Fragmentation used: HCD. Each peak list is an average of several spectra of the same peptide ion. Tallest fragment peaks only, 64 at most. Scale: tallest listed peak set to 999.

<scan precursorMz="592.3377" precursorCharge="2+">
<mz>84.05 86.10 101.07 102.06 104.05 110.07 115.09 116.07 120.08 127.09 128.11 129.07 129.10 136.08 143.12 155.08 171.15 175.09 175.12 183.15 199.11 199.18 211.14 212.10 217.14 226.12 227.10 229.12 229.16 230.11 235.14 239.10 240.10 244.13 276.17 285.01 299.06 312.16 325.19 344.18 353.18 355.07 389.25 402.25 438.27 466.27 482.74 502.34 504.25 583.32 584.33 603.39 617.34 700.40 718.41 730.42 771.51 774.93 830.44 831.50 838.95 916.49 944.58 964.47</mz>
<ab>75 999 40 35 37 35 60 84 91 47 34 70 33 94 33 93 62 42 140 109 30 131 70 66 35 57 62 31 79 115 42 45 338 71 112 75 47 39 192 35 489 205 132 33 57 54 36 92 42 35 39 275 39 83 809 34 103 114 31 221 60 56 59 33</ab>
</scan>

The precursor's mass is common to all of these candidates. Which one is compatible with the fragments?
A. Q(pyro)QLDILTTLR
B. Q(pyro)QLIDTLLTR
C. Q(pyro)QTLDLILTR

Answer: B
Number of matched b and y ions: 7 for A, 11 for B and 7 for C.

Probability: 99%
Annotation: imm. L/I 86.10 | y6 718.41 | b3 353.18 | b2 240.10 | y5 603.39 | y7 831.50 | a3 325.19 | y1 175.12 | y3 389.25 | y2 276.17 | y4 502.34 | y6-18 700.40 | a1 84.05 | a2 212.10 | y8 944.58 | a4 438.27 | b4 466.27 | imm. Q 101.07 | internal-ID 229.12